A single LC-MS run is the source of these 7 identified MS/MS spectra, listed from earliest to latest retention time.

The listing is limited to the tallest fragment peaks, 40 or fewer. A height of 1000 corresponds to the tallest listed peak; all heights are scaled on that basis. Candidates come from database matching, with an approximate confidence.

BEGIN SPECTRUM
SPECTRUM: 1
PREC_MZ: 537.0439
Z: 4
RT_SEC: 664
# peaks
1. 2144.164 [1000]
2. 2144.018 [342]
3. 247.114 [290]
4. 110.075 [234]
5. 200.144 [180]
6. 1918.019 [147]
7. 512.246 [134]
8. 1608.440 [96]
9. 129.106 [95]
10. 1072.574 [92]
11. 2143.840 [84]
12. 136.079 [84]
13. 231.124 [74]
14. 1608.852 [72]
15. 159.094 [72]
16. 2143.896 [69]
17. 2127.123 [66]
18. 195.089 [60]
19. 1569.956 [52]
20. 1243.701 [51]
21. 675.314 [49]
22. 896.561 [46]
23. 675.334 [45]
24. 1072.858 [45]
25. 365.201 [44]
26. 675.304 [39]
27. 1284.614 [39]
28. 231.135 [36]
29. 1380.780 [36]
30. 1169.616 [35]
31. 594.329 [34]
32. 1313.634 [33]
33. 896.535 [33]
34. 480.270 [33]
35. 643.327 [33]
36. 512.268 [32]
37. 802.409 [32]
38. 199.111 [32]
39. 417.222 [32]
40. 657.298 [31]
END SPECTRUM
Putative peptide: NIHGTNKHWLIRQAKTPM 90%
PTMs: none; Molecular formula: C95H153N31O24S; Backbone bonds with an ion: 6 of 17; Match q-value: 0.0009; Observed mass: 2144.146 Da
Annotation: y2 +PM at 247.114 | y6 at 675.334 | y10 at 1243.701 | y11 +H at 1380.780 | y15+++ at 594.329 | y16 +H at 1918.019 | y16++++ at 480.270 | b3 +NIH at 365.201 | a2 at 200.144 | Imm-W at 159.094

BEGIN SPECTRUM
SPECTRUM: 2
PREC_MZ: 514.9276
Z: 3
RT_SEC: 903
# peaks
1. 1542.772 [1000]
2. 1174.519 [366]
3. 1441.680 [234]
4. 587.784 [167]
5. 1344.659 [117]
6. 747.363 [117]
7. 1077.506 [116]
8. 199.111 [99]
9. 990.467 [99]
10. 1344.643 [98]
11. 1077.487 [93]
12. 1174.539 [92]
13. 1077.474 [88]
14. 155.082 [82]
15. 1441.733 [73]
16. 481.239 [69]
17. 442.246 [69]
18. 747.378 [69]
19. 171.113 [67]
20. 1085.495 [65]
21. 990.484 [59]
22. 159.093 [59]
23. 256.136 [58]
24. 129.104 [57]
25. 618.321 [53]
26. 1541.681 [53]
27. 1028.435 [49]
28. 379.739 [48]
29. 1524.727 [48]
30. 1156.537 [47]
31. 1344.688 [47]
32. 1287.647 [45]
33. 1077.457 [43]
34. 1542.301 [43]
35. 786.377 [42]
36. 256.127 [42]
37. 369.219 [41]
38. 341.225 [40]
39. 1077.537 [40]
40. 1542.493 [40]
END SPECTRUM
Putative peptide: TPGLPSGWEERKDA 99%
PTMs: none; Molecular formula: C67H103N19O23; Backbone bonds with an ion: 8 of 13; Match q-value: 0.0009; Observed mass: 1541.761 Da
Annotation: y5 at 618.321 | y6 +E at 747.363 | y8 +GW at 990.467 | y9 +S at 1077.487 | y10 +P at 1174.539 | y10++ at 587.784 | y11 +L at 1287.647 | y12 +G at 1344.659 | y13 +P at 1441.733 | y13+++ at 481.239 | b2 +TP at 199.111 | b3 +G at 256.127 | b4 +L at 369.219 | y10-H2O at 1156.537 | a2 at 171.113 | a4 at 341.225 | precursor at 1542.772 | Imm-W at 159.093

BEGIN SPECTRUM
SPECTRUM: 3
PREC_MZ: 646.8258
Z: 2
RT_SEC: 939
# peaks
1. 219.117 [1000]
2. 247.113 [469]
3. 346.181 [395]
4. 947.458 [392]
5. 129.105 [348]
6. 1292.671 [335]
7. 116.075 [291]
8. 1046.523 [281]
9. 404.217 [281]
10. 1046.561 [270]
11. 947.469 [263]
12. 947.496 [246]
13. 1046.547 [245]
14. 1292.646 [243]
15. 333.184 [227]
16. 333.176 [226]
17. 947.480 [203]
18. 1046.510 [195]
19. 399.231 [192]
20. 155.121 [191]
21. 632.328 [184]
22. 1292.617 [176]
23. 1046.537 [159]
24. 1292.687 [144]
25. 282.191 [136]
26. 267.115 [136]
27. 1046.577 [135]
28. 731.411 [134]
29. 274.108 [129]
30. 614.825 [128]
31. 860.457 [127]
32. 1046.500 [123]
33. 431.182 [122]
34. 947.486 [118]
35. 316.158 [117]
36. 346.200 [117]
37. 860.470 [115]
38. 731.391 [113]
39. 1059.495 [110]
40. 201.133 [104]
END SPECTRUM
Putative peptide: M(+15.99)VVSEVDIAKAD 99%
PTMs: oxidation on M1; Molecular formula: C54H93N13O21S; Backbone bonds with an ion: 7 of 11; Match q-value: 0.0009; Observed mass: 1291.637 Da
Annotation: y3 +KAD at 333.176 | y4 +A at 404.217 | y6 +DI at 632.328 | y7 +V at 731.391 | y8 +E at 860.457 | y9 +S at 947.469 | y10 +V at 1046.537 | b2 +M(+15.99)V at 247.113 | b3 +V at 346.181 | y3-NH3 at 316.158 | a2 at 219.117 | precursor-CH4SO++ at 614.825 | precursor at 1292.646 | VDIA internal at 399.231 | SEVD internal at 431.182

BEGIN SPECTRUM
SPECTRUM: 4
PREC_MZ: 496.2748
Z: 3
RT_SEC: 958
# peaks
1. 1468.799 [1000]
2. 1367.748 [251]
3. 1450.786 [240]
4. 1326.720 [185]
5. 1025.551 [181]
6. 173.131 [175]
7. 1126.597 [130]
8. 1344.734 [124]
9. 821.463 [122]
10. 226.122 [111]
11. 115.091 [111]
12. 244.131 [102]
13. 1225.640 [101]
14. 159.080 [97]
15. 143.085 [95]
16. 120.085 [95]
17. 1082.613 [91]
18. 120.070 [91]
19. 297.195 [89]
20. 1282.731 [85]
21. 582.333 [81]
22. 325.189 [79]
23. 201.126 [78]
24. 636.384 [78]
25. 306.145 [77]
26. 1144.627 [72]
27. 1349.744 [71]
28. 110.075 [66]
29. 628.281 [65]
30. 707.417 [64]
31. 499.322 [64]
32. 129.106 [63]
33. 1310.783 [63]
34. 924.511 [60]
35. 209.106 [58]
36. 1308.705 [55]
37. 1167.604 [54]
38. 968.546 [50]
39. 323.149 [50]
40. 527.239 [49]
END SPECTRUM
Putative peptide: AATVTGKLVHANFGT 90%
PTMs: none; Molecular formula: C66H107N19O20; Backbone bonds with an ion: 5 of 14; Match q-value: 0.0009; Observed mass: 1485.803 Da
Annotation: y1 +T at 120.070 | y11 at 1144.627 | y13 +TV at 1344.734 | b2 +AA at 143.085 | b3 +T at 244.131 | b12++ at 582.333 | b14 +FG at 1367.748 | y2-H2O at 159.080 | y3-H2O at 306.145 | y6-H2O at 628.281 | y9-H2O at 968.546 | y10-H2O at 1025.551 | y11-H2O at 1126.597 | y13-H2O at 1326.720 | b3-H2O at 226.122 | b4-H2O at 325.189 | b14-H2O at 1349.744 | a2 at 115.091 | TV-CO internal at 173.131 | TV internal at 201.126 | HA internal at 209.106 | HAN internal at 323.149 | Imm-H at 110.075

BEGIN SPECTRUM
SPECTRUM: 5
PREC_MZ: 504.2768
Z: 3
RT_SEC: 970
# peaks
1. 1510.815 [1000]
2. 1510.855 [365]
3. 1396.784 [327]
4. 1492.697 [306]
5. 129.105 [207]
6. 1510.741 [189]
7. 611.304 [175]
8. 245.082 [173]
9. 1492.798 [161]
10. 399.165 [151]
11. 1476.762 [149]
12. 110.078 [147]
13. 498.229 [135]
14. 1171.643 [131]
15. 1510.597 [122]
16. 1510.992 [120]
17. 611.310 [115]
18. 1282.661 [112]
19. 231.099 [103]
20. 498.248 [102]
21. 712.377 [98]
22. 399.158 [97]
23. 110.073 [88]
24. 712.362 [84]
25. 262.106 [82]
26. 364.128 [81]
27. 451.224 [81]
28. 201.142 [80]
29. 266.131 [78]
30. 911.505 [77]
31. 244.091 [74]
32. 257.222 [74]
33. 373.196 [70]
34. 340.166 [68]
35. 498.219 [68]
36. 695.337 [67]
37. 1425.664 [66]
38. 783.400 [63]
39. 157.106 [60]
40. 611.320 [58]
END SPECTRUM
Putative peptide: NPQFIKATIVHQD 99%
PTMs: none; Molecular formula: C68H107N19O20; Backbone bonds with an ion: 9 of 12; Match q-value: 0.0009; Observed mass: 1509.809 Da
Annotation: y2 +QD at 262.106 | y3 +H at 399.165 | y4 +V at 498.229 | y5 +I at 611.310 | y6 +T at 712.362 | y7 +A at 783.400 | y8 +K at 911.505 | y10 +FI at 1171.643 | y12 +PQ at 1396.784 | b3 +NPQ at 340.166 | y2-H2O at 244.091 | y2-NH3 at 245.082 | y6-NH3 at 695.337 | y11-NH3 at 1282.661 | precursor at 1510.815 | Imm-H at 110.073

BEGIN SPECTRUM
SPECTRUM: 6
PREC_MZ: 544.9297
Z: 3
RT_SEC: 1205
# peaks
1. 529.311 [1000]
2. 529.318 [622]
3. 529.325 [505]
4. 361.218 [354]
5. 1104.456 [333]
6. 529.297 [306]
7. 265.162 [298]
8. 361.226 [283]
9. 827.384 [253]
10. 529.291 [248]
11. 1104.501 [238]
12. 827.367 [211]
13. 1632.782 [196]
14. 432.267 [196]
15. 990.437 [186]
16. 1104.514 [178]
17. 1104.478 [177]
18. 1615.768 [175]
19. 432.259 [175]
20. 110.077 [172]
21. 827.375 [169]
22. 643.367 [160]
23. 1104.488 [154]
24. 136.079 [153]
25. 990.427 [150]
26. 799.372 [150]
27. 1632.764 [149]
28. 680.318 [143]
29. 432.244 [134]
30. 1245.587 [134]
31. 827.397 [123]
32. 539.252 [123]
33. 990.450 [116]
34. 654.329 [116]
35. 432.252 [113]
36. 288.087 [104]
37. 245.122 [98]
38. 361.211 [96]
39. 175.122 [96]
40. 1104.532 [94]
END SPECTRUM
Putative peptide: DGDVVHGFYNPAVSR 99%
PTMs: none; Molecular formula: C72H105N21O23; Backbone bonds with an ion: 8 of 14; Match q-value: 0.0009; Observed mass: 1631.767 Da
Annotation: y1 +R at 175.122 | y3 +VS at 361.218 | y4 +A at 432.259 | y5 +P at 529.311 | y5++ at 265.162 | y6 +N at 643.367 | b3 +DGD at 288.087 | b7 at 680.318 | b8 +F at 827.367 | b9 +Y at 990.427 | b10 +N at 1104.478 | y2-NH3 at 245.122 | a8 at 799.372 | precursor-NH3+++ at 539.252 | precursor at 1632.782 | Imm-Y at 136.079

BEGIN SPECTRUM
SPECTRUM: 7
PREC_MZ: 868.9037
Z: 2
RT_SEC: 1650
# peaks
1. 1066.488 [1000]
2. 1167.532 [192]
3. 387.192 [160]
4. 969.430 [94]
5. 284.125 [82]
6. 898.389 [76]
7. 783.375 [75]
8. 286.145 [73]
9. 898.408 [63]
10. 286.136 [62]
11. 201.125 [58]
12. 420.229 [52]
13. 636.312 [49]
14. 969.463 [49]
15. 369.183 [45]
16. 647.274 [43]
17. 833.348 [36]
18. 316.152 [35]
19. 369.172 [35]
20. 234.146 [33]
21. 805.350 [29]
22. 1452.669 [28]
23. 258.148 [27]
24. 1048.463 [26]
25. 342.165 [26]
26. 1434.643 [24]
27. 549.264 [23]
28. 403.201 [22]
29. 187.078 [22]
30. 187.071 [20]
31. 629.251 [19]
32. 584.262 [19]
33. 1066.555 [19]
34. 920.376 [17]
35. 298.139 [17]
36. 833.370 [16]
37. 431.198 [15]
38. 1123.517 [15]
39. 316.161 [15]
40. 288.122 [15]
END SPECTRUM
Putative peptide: DTAPLDGIDAPGSQPEPG 90%
PTMs: none; Molecular formula: C73H113N19O30; Backbone bonds with an ion: 6 of 17; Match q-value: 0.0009; Observed mass: 1735.793 Da
Annotation: b3 +DTA at 288.122 | b8 at 783.375 | b9 +D at 898.408 | b10 +A at 969.463 | b11 +P at 1066.488 | b12 +G at 1123.517 | y3-H2O at 284.125 | b11-H2O at 1048.463 | DA internal at 187.071 | LDG internal at 286.136

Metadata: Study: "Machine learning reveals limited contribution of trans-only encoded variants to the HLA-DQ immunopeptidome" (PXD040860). Species of origin: Homo sapiens. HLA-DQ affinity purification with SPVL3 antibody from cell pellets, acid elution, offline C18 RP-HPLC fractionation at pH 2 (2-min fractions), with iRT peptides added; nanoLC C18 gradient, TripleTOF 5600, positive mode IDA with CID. Sample conditions: run type: fraction series; strain: IHW09100; material: HLA-homozygous B lymphoblastoid cells; medium: RPMI with 15% fetal bovine serum and sodium pyruvate; extract: HLA-DQ-bound peptides (SPVL3 antibody affinity eluate); fraction: RP-HPLC fraction 19. Which protease was used? None; the peptides were measured undigested. Instrument = TripleTOF 5600.